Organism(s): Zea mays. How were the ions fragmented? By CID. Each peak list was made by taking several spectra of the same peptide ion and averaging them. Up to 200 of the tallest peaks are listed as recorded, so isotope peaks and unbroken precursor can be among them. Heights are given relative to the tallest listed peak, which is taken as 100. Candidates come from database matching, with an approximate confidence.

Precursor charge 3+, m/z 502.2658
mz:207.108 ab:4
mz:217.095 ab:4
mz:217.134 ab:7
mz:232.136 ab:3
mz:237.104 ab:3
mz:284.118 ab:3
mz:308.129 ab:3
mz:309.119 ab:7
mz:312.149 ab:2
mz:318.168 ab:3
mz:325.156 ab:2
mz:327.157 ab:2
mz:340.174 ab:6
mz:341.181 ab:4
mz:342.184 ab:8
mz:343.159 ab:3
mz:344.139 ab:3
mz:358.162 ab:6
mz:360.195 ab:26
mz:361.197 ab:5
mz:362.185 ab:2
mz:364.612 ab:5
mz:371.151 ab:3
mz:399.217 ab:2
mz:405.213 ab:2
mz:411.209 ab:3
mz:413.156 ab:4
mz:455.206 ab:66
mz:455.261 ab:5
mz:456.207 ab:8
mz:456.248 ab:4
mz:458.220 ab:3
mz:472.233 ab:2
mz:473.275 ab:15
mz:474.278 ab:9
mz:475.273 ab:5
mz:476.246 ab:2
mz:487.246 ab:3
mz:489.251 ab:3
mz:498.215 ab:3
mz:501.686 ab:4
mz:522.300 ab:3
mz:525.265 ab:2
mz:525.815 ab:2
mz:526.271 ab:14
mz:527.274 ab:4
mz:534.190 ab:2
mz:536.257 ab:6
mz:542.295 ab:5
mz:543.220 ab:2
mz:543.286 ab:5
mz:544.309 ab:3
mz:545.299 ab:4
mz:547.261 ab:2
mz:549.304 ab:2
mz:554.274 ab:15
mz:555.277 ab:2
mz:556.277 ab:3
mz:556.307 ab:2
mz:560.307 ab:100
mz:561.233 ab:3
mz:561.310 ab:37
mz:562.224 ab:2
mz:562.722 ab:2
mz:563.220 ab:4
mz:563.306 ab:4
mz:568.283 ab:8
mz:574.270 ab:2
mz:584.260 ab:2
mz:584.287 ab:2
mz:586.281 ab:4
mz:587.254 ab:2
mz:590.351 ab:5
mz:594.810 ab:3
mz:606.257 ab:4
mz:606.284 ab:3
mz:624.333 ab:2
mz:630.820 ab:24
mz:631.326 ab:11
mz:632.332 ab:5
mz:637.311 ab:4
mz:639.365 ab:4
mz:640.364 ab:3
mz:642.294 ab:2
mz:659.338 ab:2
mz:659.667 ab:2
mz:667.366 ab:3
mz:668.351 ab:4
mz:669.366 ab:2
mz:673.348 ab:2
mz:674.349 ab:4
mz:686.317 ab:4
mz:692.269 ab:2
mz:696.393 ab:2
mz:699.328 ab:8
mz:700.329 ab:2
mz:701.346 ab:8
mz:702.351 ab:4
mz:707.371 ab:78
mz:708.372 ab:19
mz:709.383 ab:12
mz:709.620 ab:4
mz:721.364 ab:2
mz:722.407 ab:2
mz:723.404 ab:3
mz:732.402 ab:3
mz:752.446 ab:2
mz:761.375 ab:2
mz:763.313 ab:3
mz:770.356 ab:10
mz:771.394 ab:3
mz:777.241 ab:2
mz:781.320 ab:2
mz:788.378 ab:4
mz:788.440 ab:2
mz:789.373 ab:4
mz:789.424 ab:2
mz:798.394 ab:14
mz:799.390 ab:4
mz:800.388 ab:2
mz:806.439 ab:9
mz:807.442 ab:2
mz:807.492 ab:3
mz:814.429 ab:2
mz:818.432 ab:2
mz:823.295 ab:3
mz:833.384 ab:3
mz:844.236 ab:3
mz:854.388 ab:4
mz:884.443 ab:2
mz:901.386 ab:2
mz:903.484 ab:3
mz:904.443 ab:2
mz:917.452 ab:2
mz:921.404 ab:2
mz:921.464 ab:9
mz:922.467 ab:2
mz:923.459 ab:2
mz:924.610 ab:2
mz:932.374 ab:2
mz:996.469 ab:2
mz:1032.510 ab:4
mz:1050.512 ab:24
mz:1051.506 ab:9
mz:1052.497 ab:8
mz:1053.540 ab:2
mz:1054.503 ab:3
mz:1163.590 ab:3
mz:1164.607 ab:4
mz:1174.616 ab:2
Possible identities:
  LMPIEDVFSIQGR (confidence 0.99)
Molecular formula: C67H109N17O20S | Matched intensity: 63% | Residues whose order the peaks leave open: L1-M2, G12-R13
Fragment annotation:
217.134	a2
232.136	y2
342.184	b3
344.139	int. EDV
360.195	y3
361.197	y3 isotope
455.206	int. PIED
455.261	b4
456.207	int. PIED isotope
456.248	y4-NH3
473.275	y4
474.278	y4 isotope
475.273	y4 2nd isotope
476.246	int. FSIQ
542.295	y5-H2O
543.286	y5-NH3
554.274	int. PIEDV
555.277	int. PIEDV isotope
560.307	y5
561.310	y5 isotope
630.820	y11²⁺
631.326	y11²⁺ isotope
699.328	b6
700.329	b6 isotope
701.346	int. PIEDVF
702.351	int. PIEDVF isotope
707.371	y6
708.372	y6 isotope
709.383	y6 2nd isotope
798.394	b7
799.390	b7 isotope
800.388	b7 2nd isotope
806.439	y7
807.442	y7 isotope
904.443	y8-NH3
921.464	y8
922.467	y8 isotope
1050.512	y9
1051.506	y9 isotope
1052.497	y9 2nd isotope
1163.590	y10